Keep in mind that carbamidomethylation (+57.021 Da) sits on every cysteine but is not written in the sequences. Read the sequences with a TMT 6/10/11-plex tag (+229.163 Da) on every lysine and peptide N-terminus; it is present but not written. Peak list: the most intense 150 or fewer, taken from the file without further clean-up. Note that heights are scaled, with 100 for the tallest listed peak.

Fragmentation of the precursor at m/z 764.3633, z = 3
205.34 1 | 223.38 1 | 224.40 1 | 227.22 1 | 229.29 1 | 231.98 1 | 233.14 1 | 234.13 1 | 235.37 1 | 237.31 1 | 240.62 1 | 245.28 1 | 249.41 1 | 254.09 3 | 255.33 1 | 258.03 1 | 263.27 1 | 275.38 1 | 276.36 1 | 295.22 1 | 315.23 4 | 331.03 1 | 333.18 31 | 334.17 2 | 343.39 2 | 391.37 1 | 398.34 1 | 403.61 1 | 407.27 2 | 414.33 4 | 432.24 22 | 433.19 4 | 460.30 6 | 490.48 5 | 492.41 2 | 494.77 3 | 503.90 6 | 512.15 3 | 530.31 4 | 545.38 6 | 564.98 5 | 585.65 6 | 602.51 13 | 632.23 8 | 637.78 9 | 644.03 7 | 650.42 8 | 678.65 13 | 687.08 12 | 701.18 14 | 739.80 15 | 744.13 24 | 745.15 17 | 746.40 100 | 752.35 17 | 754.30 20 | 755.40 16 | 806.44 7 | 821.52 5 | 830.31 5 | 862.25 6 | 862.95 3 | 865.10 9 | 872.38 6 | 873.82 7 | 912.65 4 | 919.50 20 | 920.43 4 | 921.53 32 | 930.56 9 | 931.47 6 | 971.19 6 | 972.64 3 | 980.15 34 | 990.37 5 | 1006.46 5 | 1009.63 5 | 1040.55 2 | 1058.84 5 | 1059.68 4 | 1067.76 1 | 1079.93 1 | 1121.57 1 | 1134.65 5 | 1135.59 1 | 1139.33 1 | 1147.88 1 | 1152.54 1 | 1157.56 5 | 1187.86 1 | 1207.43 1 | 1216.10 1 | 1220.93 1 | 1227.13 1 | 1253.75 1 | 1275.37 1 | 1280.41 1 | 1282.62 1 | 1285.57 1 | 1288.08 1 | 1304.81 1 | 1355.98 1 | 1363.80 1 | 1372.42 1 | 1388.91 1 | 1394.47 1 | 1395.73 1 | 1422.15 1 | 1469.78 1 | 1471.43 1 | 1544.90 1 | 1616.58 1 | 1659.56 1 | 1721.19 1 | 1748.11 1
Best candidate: LFSDGGLSQS[Phospho]QDDSIVGTR (prob. 98%)
Mods: phosphorylation on S10 | Share of listed intensity explained: 41% | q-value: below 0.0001 | Protein match: Rap guanine nucleotide exchange factor 6 (RAPGEF6, Q8TEU7) | Protein positions: 692-710 | Protein's organism: Homo sapiens | Observed mass: 2290.068 Da | Stretches of unproven order: F2-G6, Q11-D13, G17-R19
Ions assigned: 980.15 -> b16 2+, 921.53 -> b15-H2O 2+, 333.18 -> y3, 432.24 -> y4, 919.50 -> b7, 602.51 -> b10-H3PO4 2+, 687.08 -> y12 2+, 930.56 -> b15 2+, 865.10 -> b14-H2O 2+, 637.78 -> y12-H3PO4 2+, 632.23 -> y6, 873.82 -> b14 2+, 806.44 -> b6, 545.38 -> y5, 821.52 -> b13-H2O 2+, 990.37 -> y9, 1006.46 -> b8, 830.31 -> b13 2+, 1134.65 -> b9, 1157.56 -> y10, 433.19 -> y4 isotope, 414.33 -> y4-H2O, 530.31 -> y10-H3PO4 2+, 920.43 -> b7 isotope, 343.39 -> b1, 1135.59 -> b9 isotope

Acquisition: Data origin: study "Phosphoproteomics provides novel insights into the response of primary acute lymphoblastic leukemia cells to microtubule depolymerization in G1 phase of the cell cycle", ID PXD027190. Source organism: Homo sapiens. RIPA lysis, FASP trypsin/LysC digestion, TMT10-plex labelling, TiO2 and Fe-NTA phosphopeptide enrichment, basic pH RP fractionation into 18 super-fractions, nanoLC C18, Orbitrap Fusion Lumos SPS-MS3. The sample: strain: ALL-5 primary acute lymphoblastic leukemia cells; material: cells (G1 phase, elutriated); health: acute lymphoblastic leukemia; medium: Iscove's Modified Dulbecco's Medium with supplements; extract: phosphopeptide enriched (TiO2 and Fe-NTA). Proteolysis: trypsin. Mass spectrometer: Orbitrap Fusion Lumos. Expect fragment mass errors of up to 0.5 m/z.